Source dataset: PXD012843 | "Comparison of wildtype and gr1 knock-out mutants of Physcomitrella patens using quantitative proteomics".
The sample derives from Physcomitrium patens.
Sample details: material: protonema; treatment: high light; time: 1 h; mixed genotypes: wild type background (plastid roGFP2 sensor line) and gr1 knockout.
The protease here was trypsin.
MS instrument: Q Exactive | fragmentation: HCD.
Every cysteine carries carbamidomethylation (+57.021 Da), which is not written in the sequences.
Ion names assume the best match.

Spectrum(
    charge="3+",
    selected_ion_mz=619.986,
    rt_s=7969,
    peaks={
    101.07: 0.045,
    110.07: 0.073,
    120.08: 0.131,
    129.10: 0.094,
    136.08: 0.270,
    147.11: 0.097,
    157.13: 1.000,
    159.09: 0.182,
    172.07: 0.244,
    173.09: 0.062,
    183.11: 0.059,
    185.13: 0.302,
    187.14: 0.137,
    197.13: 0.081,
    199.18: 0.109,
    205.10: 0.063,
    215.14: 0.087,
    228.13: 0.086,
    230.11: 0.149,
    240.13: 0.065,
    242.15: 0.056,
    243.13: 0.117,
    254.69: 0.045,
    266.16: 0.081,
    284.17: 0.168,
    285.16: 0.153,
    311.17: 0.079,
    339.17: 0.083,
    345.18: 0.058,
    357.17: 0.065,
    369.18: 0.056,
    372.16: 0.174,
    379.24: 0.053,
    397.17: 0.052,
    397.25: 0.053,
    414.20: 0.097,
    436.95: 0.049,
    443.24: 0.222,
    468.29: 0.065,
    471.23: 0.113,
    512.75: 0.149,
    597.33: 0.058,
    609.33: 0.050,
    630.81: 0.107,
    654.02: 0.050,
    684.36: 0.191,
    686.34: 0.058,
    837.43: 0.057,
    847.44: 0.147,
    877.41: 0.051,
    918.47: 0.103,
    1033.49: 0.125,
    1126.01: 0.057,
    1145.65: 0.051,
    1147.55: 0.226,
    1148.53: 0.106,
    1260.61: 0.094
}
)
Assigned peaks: 147.11 = y1+ +K; 284.17 = y2+ +H; 397.25 = y3+ +L; 468.29 = y4+ +A; 597.33 = y5+ +E; 684.36 = y6+ +S; 847.44 = y7+ +Y; 918.47 = y8+ +A; 1033.49 = y9+ +D; 1147.55 = y10+ +N; 1260.61 = y11+ +L; 630.81 = y11++; 185.13 = b2+ +AI; 242.15 = b3+ +G; 129.10 = y1-H2O+; 266.16 = y2-H2O+; 379.24 = y3-H2O+; 686.34 = y12-H2O++; 339.17 = b4-NH3+; 157.13 = a2+; 172.07 = int GN; 215.14 = int LE-CO; 228.13 = int NL; 243.13 = int LE; 285.16 = int IGN; 414.20 = int GNLE; 110.07 = imm(H); 136.08 = imm(Y)
What it could be:
* AIGNLELNDAYSEALHK: 0.99
Chemical formula: C81H128N22O28; Calculated mass: 1856.9268 Da; Intensity explained: 63%; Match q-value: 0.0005; From protein: Alpha-1,4 glucan phosphorylase (LOC112283391, A9TAP8); Protein positions: 177-193; Measured neutral mass: 1856.936 Da; Order not shown by the fragments: A1-I2, N4-E6